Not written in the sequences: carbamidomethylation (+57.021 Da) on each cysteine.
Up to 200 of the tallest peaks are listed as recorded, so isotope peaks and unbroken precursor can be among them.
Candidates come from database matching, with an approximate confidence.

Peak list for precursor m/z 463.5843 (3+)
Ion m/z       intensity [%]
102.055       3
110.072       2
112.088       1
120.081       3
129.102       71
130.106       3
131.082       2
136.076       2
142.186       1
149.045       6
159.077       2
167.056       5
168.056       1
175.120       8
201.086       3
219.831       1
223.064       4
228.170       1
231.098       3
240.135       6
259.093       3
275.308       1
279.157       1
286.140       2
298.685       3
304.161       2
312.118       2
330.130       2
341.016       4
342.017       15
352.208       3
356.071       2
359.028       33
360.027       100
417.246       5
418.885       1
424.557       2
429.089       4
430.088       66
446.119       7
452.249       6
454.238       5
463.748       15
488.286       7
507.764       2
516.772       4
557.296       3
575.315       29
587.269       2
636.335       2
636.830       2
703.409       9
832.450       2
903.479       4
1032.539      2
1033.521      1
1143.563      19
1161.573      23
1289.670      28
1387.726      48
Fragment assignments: 175.120 -> y1 +R | 304.161 -> y2 +E | 417.246 -> y3 +L | 488.286 -> y4 +A | 575.315 -> y5 +S | 703.409 -> y6 +K | 352.208 -> y6^2+ | 832.450 -> y7 +E | 903.479 -> y8 +A | 452.249 -> y8^2+ | 1032.539 -> y9 +E | 516.772 -> y9^2+ | 1161.573 -> y10 +E | 1289.670 -> y11 +K | 228.170 -> b2 +VK | 557.296 -> b5 +EEA | 279.157 -> y5-18^2+ | 507.764 -> y9-18^2+ | 1143.563 -> y10-18 | 636.335 -> y11-18^2+ | 636.830 -> y11-17^2+ | 312.118 -> EEA-18 internal | 330.130 -> EEA internal | 102.055 -> Imm-E | 112.088 -> Imm-R-17
Assignment: VKEEAEKSALER
Assignment confidence: 99%
Competing matches: none in contention
Error: +0.3 ppm
Matched intensity: 28%
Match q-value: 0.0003
Protein: Obg-like ATPase 1 (ENGD-2, F4I3J0)
Taxon: Arabidopsis thaliana

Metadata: Sample species: Arabidopsis thaliana. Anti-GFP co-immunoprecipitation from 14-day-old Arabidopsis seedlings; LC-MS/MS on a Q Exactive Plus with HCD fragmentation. The sample: material: seedlings; time: 14 days; extract: anti-GFP co-immunoprecipitate. Proteins were digested with trypsin. Fragments with a clear isotope pattern were recalculated as singly charged ions.